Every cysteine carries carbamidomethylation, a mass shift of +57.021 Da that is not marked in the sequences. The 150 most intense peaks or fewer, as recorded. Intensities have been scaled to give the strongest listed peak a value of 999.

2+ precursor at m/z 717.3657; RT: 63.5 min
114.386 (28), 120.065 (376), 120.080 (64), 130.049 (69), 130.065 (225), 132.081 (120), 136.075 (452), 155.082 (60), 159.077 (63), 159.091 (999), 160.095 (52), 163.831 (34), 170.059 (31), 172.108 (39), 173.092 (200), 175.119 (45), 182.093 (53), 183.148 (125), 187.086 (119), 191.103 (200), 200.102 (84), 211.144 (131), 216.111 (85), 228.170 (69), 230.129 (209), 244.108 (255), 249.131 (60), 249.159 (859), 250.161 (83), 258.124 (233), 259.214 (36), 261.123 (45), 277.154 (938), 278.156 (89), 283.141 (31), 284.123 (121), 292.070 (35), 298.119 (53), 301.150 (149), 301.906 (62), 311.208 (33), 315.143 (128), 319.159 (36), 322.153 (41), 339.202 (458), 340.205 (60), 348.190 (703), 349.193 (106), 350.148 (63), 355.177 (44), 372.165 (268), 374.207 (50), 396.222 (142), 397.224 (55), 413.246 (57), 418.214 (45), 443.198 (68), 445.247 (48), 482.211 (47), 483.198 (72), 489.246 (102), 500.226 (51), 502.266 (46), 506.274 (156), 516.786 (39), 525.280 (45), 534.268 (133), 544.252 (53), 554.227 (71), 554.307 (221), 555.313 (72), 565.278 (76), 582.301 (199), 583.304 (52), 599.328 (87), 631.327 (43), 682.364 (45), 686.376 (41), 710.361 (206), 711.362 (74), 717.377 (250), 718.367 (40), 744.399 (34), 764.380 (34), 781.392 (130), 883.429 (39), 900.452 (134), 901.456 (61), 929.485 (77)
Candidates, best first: {"YIAWPLQGWQAT": 0.99}
Formula: C70H96N16O17
Monoisotopic mass: 1432.7139 Da
Cleavages seen: 9 of 11
Source protein: Glutathione S-transferase class-mu 26 kDa isozyme (P08515)
Location: 198-209
Taxon: Schistosoma japonicum
Neutral mass: 1432.717 Da
Termini: one end was not made by the enzyme
Order not shown by the fragments: Y1-I2, Q7-G8
Ions assigned: 120.065 -> y1, 136.075 -> Imm-Y, 159.091 -> Imm-W, 160.095 -> Imm-W isotope, 172.108 -> internal QA-CO, 173.092 -> y2-H2O, 183.148 -> internal PL-CO, 191.103 -> y2, 200.102 -> internal QA, 211.144 -> internal PL, 216.111 -> internal GW-CO, 230.129 -> internal AW-CO, 244.108 -> internal GW, 249.159 -> a2, 250.161 -> a2 isotope, 258.124 -> internal AW, 277.154 -> b2, 278.156 -> b2 isotope, 301.150 -> y3-H2O, 315.143 -> internal WQ, 319.159 -> y3, 339.202 -> internal PLQ, 340.205 -> internal PLQ isotope, 348.190 -> b3, 349.193 -> b3 isotope, 355.177 -> internal AWP, 372.165 -> internal QGW, 396.222 -> internal PLQG, 397.224 -> internal WPL, 500.226 -> internal QGWQ, 506.274 -> a4, 525.280 -> internal WPLQ, 534.268 -> b4, 544.252 -> y5-H2O, 582.301 -> internal PLQGW, 583.304 -> internal PLQGW isotope, 631.327 -> b5, 710.361 -> internal PLQGWQ, 711.362 -> internal PLQGWQ isotope, 744.399 -> b6, 883.429 -> y8-NH3, 900.452 -> y8, 901.456 -> y8 isotope, 929.485 -> b8

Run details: Protein digestion was performed with trypsin. Spectra from Q Exactive, fragmentation method HCD.